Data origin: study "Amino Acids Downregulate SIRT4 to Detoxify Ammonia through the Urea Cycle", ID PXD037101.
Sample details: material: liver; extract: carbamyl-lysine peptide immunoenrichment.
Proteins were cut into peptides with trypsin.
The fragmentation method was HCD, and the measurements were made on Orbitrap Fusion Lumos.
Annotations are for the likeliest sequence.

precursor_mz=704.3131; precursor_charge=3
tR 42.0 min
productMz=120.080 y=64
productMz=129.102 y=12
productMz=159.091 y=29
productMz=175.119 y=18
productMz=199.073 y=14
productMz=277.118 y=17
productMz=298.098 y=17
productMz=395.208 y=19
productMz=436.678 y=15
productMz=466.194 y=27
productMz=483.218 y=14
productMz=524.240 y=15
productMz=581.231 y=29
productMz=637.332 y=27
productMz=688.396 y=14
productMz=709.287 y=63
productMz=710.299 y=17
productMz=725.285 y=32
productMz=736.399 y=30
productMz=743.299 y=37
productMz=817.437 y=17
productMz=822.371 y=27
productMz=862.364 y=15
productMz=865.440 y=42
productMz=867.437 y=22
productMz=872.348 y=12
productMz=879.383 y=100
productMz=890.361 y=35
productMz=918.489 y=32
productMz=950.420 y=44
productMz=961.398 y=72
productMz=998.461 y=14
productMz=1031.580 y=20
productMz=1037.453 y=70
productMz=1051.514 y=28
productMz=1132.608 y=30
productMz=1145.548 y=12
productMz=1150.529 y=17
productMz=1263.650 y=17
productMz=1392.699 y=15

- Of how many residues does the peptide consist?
  It has 19 residues.

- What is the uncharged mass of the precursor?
  2109.917 Da, the result of (m/z minus 1.00728) times 3.

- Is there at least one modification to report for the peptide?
  Yes, this peptide carries carbamidomethylation on C2 and carbamidomethylation on C17.

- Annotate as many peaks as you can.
  175.119 y(1), 466.194 y(3), 709.287 y(5), 822.371 y(6), 879.383 y(7), 950.420 y(8), 1037.453 y(9), 1150.529 y(10), 298.098 b(2), 743.299 b(7), 890.361 b(8), 961.398 b(9), 862.364 y(7)-NH3, 581.231 b(5)-H2O, 725.285 b(7)-H2O, 872.348 b(8)-H2O, 436.678 b(8)-H2O++, 120.080 immonium F

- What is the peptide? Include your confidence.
  1. HC[Carbamidomethyl]PFGGSFALSAGLQDC[Carbamidomethyl]MR | 0.99
Probable co-eluting peptide: ESVNAAFEMTLTEGNKLEK (3+, m/z 704.35): 688.396 y(6), 918.489 y(8), 1031.580 y(9), 1392.699 y(12)